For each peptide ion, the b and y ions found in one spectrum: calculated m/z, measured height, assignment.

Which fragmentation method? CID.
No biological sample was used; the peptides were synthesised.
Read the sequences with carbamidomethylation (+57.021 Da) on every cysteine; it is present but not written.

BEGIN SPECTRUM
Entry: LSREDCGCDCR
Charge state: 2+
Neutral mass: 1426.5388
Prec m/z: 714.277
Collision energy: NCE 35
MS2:
301.151,20 [b5++] | 335.150,819 [y2] | 357.224,40 [b3] | 414.133,40 [y6++] | 450.177,70 [y3] | 471.647,10 [y7++] | 486.267,10 [b4] | 536.168,10 [y8++] | 601.294,999 [b5] | 610.207,30 [y4] |
614.219,130 [y9++] | 657.735,110 [y10++] | 667.229,160 [y5] | 761.325,60 [b6] | 818.346,20 [b7] | 827.259,769 [y6] | 942.286,130 [y7] | 978.377,70 [b8] | 1071.329,60 [y8] | 1093.404,939 [b9] |
1253.434,130 [b10] | 1314.462,20 [y10]
END SPECTRUM

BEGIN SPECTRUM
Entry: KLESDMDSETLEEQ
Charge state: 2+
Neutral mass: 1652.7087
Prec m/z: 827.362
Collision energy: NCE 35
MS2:
276.119,120 [y2] | 371.229,70 [b3] | 405.162,140 [y3] | 410.181,20 [b7++] | 458.261,30 [b4] | 518.246,150 [y4] | 568.742,20 [b10++] | 573.288,100 [b5] | 619.293,370 [y5] | 625.284,50 [b11++] |
689.806,230 [b12++] | 704.328,240 [b6] | 748.336,130 [y6] | 754.327,719 [b13++] | 819.355,250 [b7] | 835.368,30 [y7] | 906.387,160 [b8] | 950.395,130 [y8] | 1035.430,659 [b9] | 1081.435,110 [y9] |
1136.478,430 [b10] | 1196.462,40 [y10] | 1249.562,999 [b11] | 1283.494,100 [y11] | 1378.604,999 [b12] | 1412.537,40 [y12] | 1507.647,709 [b13]
END SPECTRUM

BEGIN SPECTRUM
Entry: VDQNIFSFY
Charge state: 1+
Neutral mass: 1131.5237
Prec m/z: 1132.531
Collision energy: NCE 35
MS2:
329.150,20 [y2] | 457.204,20 [b4] | 563.250,40 [y4] | 570.288,220 [b5] | 676.334,20 [y5] | 717.357,240 [b6] | 790.377,20 [y6] | 804.389,130 [b7] | 918.436,40 [y7] | 951.457,999 [b8]
END SPECTRUM

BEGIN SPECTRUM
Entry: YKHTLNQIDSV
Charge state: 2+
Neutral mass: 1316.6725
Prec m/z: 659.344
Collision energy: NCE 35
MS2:
205.118,30 [y2] | 292.166,134 [b2] | 322.182,15 [b5++] | 429.224,75 [b3] | 433.229,45 [y4] | 443.233,45 [b7++] | 499.775,283 [b8++] | 513.764,104 [y9++] | 530.272,194 [b4] | 557.288,999 [b9++] |
561.288,75 [y5] | 600.804,507 [b10++] | 643.356,358 [b5] | 675.331,194 [y6] | 757.399,194 [b6] | 788.415,104 [y7] | 885.458,179 [b7] | 889.463,119 [y8] | 998.542,388 [b8] | 1026.521,253 [y9] |
1113.569,179 [b9]
END SPECTRUM

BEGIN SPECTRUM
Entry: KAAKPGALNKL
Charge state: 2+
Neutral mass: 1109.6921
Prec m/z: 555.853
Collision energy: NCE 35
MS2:
200.139,60 [b2] | 260.197,70 [y2] | 271.176,100 [b3] | 356.721,20 [y7++] | 374.240,40 [y3] | 399.271,310 [b4] | 420.769,10 [y8++] | 426.259,40 [b9++] | 456.287,50 [y9++] | 487.324,20 [y4] |
490.306,999 [b10++] | 491.806,310 [y10++] | 615.382,10 [y6] | 624.383,30 [b7] | 712.435,500 [y7] | 737.467,140 [b8] | 840.530,50 [y8] | 851.510,250 [b9] | 911.567,140 [y9] | 982.604,220 [y10]
END SPECTRUM

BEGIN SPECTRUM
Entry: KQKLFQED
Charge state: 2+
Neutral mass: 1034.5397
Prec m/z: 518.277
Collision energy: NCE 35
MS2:
257.161,70 [b2] | 263.087,80 [y2] | 323.208,40 [b5++] | 385.256,200 [b3] | 387.237,80 [b6++] | 390.200,70 [y6++] | 391.146,160 [y3] | 451.758,999 [b7++] | 454.230,160 [y7++] | 498.340,300 [b4] |
538.214,90 [y4] | 645.408,200 [b5] | 651.298,110 [y5] | 773.467,250 [b6] | 779.393,210 [y6] | 902.509,60 [b7] | 907.452,400 [y7]
END SPECTRUM